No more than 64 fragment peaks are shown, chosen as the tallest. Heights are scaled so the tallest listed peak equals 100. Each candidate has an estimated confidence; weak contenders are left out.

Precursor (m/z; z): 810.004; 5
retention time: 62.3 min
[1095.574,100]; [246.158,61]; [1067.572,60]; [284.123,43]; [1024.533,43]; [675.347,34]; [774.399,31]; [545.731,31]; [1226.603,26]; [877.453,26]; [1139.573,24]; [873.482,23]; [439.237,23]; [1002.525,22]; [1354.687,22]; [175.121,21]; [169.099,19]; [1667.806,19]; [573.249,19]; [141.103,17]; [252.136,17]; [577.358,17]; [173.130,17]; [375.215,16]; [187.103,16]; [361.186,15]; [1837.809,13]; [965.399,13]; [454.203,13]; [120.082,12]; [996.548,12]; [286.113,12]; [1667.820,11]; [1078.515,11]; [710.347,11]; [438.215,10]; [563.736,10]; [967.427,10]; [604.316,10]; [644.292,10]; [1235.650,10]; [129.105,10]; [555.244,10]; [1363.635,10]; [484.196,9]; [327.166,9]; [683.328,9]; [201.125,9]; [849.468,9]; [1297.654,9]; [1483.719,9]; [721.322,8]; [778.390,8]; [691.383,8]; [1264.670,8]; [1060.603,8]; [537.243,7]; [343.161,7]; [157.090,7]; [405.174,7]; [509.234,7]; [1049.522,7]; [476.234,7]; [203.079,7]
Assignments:
175.121 → y1 +R
246.158 → y2 +A
361.186 → y3 +D
604.316 → y5 +KD
675.347 → y6 +A
774.399 → y7 +V
873.482 → y8 +V
1002.525 → y9 +E
1139.573 → y10 +H
1226.603 → y11 +S
1297.654 → y12 +A
1354.687 → y13 +G
1483.719 → y14 +E
577.358 → b5
877.453 → b8 +NGE
439.237 → b8²⁺
1024.533 → b9 +F
1095.574 → b10 +A
1667.820 → b16
849.468 → a8
996.548 → a9
1067.572 → a10
141.103 → int. AP-CO
169.099 → int. AP
173.130 → int. VT-CO
201.125 → int. VT
284.123 → int. PAD
120.082 → Imm-F
Peptide candidates: {"LRGLHNGEFAPATTSDVTVEIPADAEGASHEVVAKDDAR": 0.90}
Molecular formula: C172H273N51O62
Theoretical neutral mass: 4044.9777 Da
Intensity explained: 65%
Bonds covered: 18 of 38
Protein match: Predicted membrane components of an uncharacterized iron-regulated ABC-type transporter SufB (Cgl1563, Q8NQ76)
Position in protein: 46-84
Stretches of unproven order: L1-H5, N6-E8, P11-D16, V17-A25, K35-D36

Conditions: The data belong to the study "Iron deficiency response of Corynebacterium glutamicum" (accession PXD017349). Taxon: Corynebacterium glutamicum ATCC 13032. Sample conditions: strain: ATCC 13032; genotype: wild type; material: cells; medium: glucose minimal medium; time: late exponential phase; treatment: regular iron; dose: 36 µM iron. Protease for the digest: trypsin. Measured on TripleTOF 6600.